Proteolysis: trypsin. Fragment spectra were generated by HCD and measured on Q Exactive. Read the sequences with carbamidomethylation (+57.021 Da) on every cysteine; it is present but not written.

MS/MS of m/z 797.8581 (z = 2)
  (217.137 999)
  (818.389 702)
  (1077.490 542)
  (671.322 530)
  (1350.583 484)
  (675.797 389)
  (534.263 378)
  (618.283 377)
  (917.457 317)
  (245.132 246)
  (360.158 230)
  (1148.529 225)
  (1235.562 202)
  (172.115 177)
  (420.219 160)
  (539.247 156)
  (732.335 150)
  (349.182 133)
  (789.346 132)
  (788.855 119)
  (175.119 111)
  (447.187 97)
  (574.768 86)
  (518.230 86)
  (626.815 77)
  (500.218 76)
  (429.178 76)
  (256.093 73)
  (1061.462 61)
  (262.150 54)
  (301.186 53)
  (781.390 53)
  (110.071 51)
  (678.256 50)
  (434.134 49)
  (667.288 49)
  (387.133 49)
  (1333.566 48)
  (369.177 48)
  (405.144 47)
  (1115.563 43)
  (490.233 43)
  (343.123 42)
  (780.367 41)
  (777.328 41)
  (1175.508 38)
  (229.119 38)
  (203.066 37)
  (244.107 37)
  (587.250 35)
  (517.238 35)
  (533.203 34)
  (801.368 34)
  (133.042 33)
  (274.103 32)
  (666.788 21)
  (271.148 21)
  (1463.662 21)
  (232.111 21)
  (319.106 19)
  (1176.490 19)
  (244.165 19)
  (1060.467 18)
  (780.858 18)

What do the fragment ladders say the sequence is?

The neutral mass calculated from the precursor m/z 797.8581 and charge 2+ is 1593.702 Da.

y ions, from the C-terminus, starting at water plus a proton (19.018):
y1 175.119: +156.101 = R
y2 262.150: +87.031 = S
y3 349.182: +87.032 = S
y4 420.219: +71.037 = A
y5 534.263: +114.044 = N
y6 671.322: +137.059 = H
y7 818.389: +147.067 = F
y8 917.457: +99.068 = V
y9 1077.490: +160.033 = C(+57.02)
y10 1148.529: +71.039 = A
y11 1235.562: +87.033 = S
y12 1350.583: +115.021 = D
y13 1463.662: +113.079 = L/I
The last y ion falls 131.05 short of MH+, which corresponds to M

From the N-terminus, the b series, with one proton (1.007) as its origin:
b2 245.132: +244.125 = possibly F + P, or L/I + M
b3 360.158: +115.026 = D
b4 447.187: +87.029 = S
b5 518.230: +71.043 = A
b6 678.256: +160.026 = C(+57.02)
b7 777.328: +99.072 = V
b9 1061.462: +284.134 = possibly F + H
b10 1175.508: +114.046 = N
b12 1333.566: +158.058 = possibly A + S, or G + T
MH+ less water exceeds the last b ion by 243.13, corresponding to possibly D + K, or R + S

MIDSACVFHNASSR is the matched peptide, and its calculated mass is 1593.703 Da. The mass differences alone cannot distinguish L from I.

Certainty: very strong, 99%
Peak annotations:
y1: 175.119
y2: 262.150
y3: 349.182
y4: 420.219
y5: 534.263
y6: 671.322
y7: 818.389
y8: 917.457
y9: 1077.490
y9²⁺: 539.247
y10: 1148.529
y10²⁺: 574.768
y11: 1235.562
y11²⁺: 618.283
y12: 1350.583
y12²⁺: 675.797
y13: 1463.662
y13²⁺: 732.335
b2: 245.132
b3: 360.158
b4: 447.187
b5: 518.230
b6: 678.256
b7: 777.328
b9: 1061.462
b10: 1175.508
b12: 1333.566
b12²⁺: 667.288
y5-NH3: 517.238
y7-NH3: 801.368
y9-NH3: 1060.467
y12-H2O²⁺: 666.788
b4-H2O: 429.178
b5-H2O: 500.218
a2: 217.137
a5: 490.233
p-H2O²⁺: 788.855
p-NH3²⁺: 789.346
DS internal: 203.066
ID internal: 229.119
DSA-H2O internal: 256.093
DSA internal: 274.103
SAC internal: 319.106
DSAC internal: 434.134
immonium H: 110.071
immonium C(cam): 133.042